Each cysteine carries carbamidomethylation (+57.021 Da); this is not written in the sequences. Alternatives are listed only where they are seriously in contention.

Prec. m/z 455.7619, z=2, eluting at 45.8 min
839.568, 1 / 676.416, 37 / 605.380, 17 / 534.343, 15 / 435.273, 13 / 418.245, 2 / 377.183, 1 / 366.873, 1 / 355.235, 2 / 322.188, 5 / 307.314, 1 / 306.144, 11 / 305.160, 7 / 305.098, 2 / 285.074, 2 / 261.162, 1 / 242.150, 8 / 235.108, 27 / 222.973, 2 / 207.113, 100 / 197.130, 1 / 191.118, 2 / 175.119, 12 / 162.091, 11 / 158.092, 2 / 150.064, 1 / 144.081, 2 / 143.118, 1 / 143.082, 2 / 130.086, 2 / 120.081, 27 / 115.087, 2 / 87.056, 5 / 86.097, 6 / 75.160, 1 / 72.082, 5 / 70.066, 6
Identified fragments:
* 175.12 = y1+
* 322.19 = y2+
* 435.27 = y3+
* 534.34 = y4+
* 605.38 = y5+
* 676.42 = y6+
* 235.11 = b2+
* 306.14 = b3+
* 377.18 = b4+
* 158.09 = y1-NH3+
* 305.16 = y2-NH3+
* 418.25 = y3-NH3+
* 207.11 = a2+
* 115.09 = int(AA-CO)
* 143.08 = int(AA)
* 242.15 = int(AAV)
* 261.16 = int(IF)
* 355.24 = int(AAVI)
* 72.08 = imm(V)
* 86.10 = imm(L/I)
* 120.08 = imm(F)
Candidate: SFAAVIFR, probability 99%
PTMs: none | Chemical formula: C44H67N11O10 | Calculated mass: 909.5072 Da | Error: +2.2 ppm | Intensity explained: 88% | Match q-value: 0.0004 | Neutral mass: 909.509 Da

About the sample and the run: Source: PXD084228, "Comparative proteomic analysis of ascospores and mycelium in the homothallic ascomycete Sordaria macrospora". Sample source (organism): Sordaria macrospora. The peptides result from digestion with trypsin. MS instrument: Q Exactive HF | fragmentation: HCD.